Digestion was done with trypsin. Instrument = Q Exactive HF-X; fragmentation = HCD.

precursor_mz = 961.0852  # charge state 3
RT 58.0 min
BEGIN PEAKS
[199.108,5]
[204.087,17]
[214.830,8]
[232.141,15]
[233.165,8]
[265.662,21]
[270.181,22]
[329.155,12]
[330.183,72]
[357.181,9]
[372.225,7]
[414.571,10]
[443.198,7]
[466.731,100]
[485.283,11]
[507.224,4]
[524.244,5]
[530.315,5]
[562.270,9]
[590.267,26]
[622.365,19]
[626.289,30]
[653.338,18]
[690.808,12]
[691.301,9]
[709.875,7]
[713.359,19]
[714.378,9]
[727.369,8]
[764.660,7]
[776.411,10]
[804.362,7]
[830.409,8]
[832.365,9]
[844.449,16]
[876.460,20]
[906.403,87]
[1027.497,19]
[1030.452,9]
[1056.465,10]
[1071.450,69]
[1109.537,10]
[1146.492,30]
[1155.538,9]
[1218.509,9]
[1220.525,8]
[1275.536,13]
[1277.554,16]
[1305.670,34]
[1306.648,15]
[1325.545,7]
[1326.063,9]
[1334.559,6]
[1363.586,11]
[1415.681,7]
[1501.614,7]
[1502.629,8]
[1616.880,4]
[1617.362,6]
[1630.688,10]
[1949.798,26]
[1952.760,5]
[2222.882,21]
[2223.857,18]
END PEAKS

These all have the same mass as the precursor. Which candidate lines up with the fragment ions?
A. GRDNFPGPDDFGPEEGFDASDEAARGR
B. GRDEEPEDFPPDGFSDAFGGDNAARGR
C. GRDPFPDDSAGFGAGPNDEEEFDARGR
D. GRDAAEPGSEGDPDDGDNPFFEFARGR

(A)
Matching the b and y ions to the spectrum gives 22 for A, 6 for B, 4 for C and 4 for D.

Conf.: high, 99%
Assignments: 232.14: y2, 265.66: y5²⁺, 329.16: b3, 330.18: y6²⁺, 443.20: b4, 466.73: y9²⁺, 524.24: y10²⁺, 530.32: y5, 562.27: a5, 590.27: b5, 626.29: y12²⁺, 690.81: y13²⁺, 832.37: y16²⁺, 1030.45: y10-NH3, 1071.45: b10, 1146.49: y22²⁺, 1218.51: b11, 1275.54: b12, 1325.55: b25²⁺, 1326.06: y25-NH3²⁺, 1334.56: y25²⁺, 1363.59: y13-NH3, 1501.61: b14, 1502.63: b14 M+1, 1630.69: b15, 1949.80: b18, 2222.88: b21